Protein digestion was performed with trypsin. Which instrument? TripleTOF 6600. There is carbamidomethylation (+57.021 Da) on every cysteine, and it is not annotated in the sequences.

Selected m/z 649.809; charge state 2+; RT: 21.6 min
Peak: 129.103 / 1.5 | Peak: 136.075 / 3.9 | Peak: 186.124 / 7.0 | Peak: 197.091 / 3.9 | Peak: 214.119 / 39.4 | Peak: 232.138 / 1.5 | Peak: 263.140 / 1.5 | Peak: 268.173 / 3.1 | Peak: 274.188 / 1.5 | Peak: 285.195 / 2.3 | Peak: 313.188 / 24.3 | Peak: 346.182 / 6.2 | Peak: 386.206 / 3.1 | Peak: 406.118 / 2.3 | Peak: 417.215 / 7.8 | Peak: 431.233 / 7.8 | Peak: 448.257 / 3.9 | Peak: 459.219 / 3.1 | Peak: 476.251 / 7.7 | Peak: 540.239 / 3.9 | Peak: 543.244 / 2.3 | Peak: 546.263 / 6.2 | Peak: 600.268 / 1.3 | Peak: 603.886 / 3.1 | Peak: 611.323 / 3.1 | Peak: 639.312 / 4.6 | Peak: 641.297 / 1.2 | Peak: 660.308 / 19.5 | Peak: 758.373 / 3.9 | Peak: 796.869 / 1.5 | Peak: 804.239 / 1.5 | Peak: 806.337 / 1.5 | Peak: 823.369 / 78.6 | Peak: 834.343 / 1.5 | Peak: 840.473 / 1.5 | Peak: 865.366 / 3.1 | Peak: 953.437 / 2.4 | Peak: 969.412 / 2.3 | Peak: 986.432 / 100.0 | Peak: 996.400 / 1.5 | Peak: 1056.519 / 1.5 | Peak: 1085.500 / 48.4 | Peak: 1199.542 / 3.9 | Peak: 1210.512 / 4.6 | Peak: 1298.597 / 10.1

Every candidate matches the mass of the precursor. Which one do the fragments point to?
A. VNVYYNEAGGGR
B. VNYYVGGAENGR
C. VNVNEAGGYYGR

Which one? A, VNVYYNEAGGGR.

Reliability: 99%
Annotated peaks:
232.138: y2
346.182: y4
417.215: y5
546.263: y6
660.308: y7
823.369: y8
986.432: y9
1085.500: y10
1199.542: y11
600.268: y11++
214.119: b2
313.188: b3
476.251: b4
639.312: b5
953.437: b8
806.337: y8-NH3
969.412: y9-NH3
197.091: b2-NH3
459.219: b4-NH3
865.366: b7-NH3
186.124: a2
285.195: a3
448.257: a4
611.323: a5
641.297: precursor-NH3++
263.140: internal-VY
136.075: immonium Y